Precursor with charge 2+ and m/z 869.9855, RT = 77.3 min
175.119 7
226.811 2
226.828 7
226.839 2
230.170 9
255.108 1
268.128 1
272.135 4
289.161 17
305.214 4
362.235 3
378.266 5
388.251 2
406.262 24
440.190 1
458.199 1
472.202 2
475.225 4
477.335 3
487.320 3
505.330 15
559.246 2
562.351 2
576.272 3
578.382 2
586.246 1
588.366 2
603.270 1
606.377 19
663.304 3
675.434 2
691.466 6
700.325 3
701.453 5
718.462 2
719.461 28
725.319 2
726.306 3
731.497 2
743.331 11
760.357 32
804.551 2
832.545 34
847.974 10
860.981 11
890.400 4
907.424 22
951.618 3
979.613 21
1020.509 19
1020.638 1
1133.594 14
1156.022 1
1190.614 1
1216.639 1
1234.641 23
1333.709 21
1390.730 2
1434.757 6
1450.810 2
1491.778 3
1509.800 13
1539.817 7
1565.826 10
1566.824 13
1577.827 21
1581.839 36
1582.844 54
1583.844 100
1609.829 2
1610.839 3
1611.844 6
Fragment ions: 175.12 is y1; 289.16 is y2; 475.23 is y4; 576.27 is y5; 663.30 is y6; 760.36 is y7; 907.42 is y8; 1020.51 is y9; 1133.59 is y10; 1234.64 is y11; 1333.71 is y12; 406.26 is b1; 505.33 is b2; 606.38 is b3; 719.46 is b4; 832.55 is b5; 979.61 is b6; 1450.81 is b11; 272.14 is y2-NH3; 458.20 is y4-NH3; 559.25 is y5-NH3; 743.33 is y7-NH3; 890.40 is y8-NH3; 1216.64 is y11-H2O; 487.32 is b2-H2O; 588.37 is b3-H2O; 701.45 is b4-H2O; 378.27 is a1; 477.34 is a2; 578.38 is a3; 691.47 is a4; 804.55 is a5; 951.62 is a6; 860.98 is precursor-H2O++; 472.20 is internal PSTGE; 586.25 is internal PSTGEN; 305.21 is intact tag
Proposed peptide: [+304.2071]-TVTLLFPSTGENR (99%)
Modifications: a TMTpro tag on the N-terminus; Theoretical neutral mass: 1737.9586 Da; Precursor error: -1.2 ppm; Matched intensity: 53%; Backbone bonds with an ion: 11 of 12; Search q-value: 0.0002; Precursor neutral mass: 1737.956 Da; Residues whose order the peaks leave open: G10-E11

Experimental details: Digestion: trypsin. MS instrument: Orbitrap Fusion Lumos.